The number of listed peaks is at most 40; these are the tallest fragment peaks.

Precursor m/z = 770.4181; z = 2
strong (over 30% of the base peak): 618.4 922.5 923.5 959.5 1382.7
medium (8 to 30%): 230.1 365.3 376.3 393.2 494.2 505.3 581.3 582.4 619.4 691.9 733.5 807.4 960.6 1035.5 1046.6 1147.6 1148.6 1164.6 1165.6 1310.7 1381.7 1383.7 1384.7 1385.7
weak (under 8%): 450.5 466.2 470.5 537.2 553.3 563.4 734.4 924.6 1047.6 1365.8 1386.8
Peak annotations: 365.3 a1 | 376.3 y1 | 393.2 b1 | 466.2 a2 | 494.2 b2 | 505.3 y2 | 553.3 a3 | 563.4 b3-H2O | 581.3 b3 | 582.4 b3 13C | 618.4 y3 | 619.4 y3 13C | 733.5 y4 | 734.4 y4 13C | 807.4 b5 | 922.5 b6 | 923.5 b6 13C | 959.5 y6 | 960.6 y6 13C | 1035.5 b7 | 1046.6 y7 | 1047.6 y7 13C | 1147.6 y8 | 1148.6 y8 13C | 1164.6 b8 | 1165.6 b8 13C
Rank 1: [TMT6plex]-YTSPEDIEK[TMT6plex]
ID confidence: 0.99
Modifications: a TMT 6/10/11-plex tag on the N-terminus and a TMT 6/10/11-plex tag on K9
Formula: C63[13C]8H112N12[15N]2O23
Monoisotopic mass: 1538.8234 Da
Precursor mass error: -1.1 ppm
Intensity explained: 76%
Bonds covered: 7 of 8
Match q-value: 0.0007
Measured neutral mass: 1538.822 Da
Order not shown by the fragments: P4-E5

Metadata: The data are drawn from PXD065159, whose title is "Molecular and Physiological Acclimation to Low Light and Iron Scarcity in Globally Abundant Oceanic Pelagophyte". The sample derives from Pelagomonas calceolata. Sample conditions: strain: CCMP1756; material: cells; medium: Aquil synthetic seawater; mixed conditions: iron replete, deplete and resupply at high and low light, day and night, plus pooled reference; fraction: 3. The enzyme used for digestion was trypsin. The mass spectrometer used was LTQ Orbitrap Velos, with CID as the fragmentation method. Fragment masses are of low resolution, good to about 0.5 m/z.